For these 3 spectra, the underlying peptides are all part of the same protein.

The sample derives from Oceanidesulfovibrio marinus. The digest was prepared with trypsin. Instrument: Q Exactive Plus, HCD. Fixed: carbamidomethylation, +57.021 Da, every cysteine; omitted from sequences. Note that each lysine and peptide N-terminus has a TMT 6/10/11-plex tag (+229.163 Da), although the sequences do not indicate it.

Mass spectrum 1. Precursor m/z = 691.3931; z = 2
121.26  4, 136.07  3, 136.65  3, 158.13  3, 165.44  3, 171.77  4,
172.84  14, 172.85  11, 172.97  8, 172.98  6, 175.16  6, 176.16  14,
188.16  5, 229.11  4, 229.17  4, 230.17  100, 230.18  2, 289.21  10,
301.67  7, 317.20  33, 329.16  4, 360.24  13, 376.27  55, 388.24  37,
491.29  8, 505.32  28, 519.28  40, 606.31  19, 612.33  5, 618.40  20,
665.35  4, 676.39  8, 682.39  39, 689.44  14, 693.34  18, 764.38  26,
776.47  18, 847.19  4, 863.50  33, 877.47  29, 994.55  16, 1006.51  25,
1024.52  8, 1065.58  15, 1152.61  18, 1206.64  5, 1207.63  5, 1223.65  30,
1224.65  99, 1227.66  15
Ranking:
1) SAMSSAIEK, firm
Fragment ions: 376.27 is y1; 505.32 is y2; 618.40 is y3; 689.44 is y4; 776.47 is y5; 863.50 is y6; 994.55 is y7; 1065.58 is y8; 317.20 is b1; 388.24 is b2; 519.28 is b3; 606.31 is b4; 693.34 is b5; 764.38 is b6; 877.47 is b7; 1006.51 is b8; 289.21 is a1; 360.24 is a2; 491.29 is a3; 665.35 is a5; 682.39 is prec-H2O^2; 230.17 is cleaved tag

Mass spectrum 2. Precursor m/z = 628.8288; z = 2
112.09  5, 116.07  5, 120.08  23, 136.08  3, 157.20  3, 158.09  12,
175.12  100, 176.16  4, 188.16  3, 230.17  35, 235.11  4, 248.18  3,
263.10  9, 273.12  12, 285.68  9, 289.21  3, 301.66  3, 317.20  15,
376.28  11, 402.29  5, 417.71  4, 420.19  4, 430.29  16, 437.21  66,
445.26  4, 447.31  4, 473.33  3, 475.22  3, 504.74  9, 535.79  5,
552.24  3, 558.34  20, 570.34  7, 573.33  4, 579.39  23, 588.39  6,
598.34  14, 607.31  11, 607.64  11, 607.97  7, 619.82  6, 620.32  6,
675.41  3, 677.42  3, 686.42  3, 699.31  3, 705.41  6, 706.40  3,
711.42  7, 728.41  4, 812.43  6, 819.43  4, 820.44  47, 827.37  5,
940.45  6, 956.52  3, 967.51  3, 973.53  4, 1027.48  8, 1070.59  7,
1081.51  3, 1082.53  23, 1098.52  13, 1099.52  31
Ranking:
1) SIQFDFDR, firm
Fragment ions: 175.12 is y1; 437.21 is y3; 552.24 is y4; 699.31 is y5; 827.37 is y6; 940.45 is y7; 317.20 is b1; 430.29 is b2; 558.34 is b3; 705.41 is b4; 820.44 is b5; 967.51 is b6; 1082.53 is b7; 158.09 is y1-NH3; 273.12 is y2-NH3; 420.19 is y3-NH3; 289.21 is a1; 402.29 is a2; 677.42 is a4; 619.82 is prec-H2O^2; 620.32 is prec-NH3^2; 235.11 is internal FD-CO; 263.10 is internal FD; 112.09 is immonium R-NH3; 120.08 is immonium F; 230.17 is cleaved tag

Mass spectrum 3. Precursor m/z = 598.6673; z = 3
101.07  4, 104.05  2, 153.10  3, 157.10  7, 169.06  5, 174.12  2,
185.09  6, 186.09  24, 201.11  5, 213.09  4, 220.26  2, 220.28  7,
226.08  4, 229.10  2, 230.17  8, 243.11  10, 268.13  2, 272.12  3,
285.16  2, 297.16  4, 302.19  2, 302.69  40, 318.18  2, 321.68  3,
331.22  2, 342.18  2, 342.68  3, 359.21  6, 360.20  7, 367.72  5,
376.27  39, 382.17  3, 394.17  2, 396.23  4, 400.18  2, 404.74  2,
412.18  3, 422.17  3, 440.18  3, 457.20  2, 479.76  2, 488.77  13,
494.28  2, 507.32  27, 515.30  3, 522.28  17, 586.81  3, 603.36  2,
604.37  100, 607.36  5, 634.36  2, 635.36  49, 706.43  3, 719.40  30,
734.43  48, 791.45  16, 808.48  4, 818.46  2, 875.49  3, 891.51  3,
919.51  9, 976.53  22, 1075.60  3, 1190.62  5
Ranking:
1) EYLVGQGVDPMK, firm
Fragment ions: 376.27 is y1; 507.32 is y2; 604.37 is y3; 302.69 is y3^2; 719.40 is y4; 360.20 is y4^2; 818.46 is y5; 875.49 is y6; 359.21 is b1; 522.28 is b2; 635.36 is b3; 734.43 is b4; 791.45 is b5; 919.51 is b6; 976.53 is b7; 1075.60 is b8; 1190.62 is b9; 331.22 is a1; 494.28 is a2; 607.36 is a3; 706.43 is a4; 891.51 is a6; 157.10 is internal VG; 185.09 is internal DP-CO; 186.09 is internal GQ; 201.11 is internal PM-CO; 213.09 is internal DP; 229.10 is internal PM; 243.11 is internal GQG; 272.12 is internal GVD; 285.16 is internal VGQ; 342.18 is internal VGQG; 400.18 is internal QGVD; 101.07 is immonium Q; 104.05 is immonium M; 230.17 is cleaved tag

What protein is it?
OmpA-like domain-containing protein (DQK91_12675, A0A6P1ZG84).

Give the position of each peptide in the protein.
SAMSSAIEK (99-107), SIQFDFDR (236-243), EYLVGQGVDPMK (296-307).

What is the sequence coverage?
9% of the sequence (29 out of 340 residues).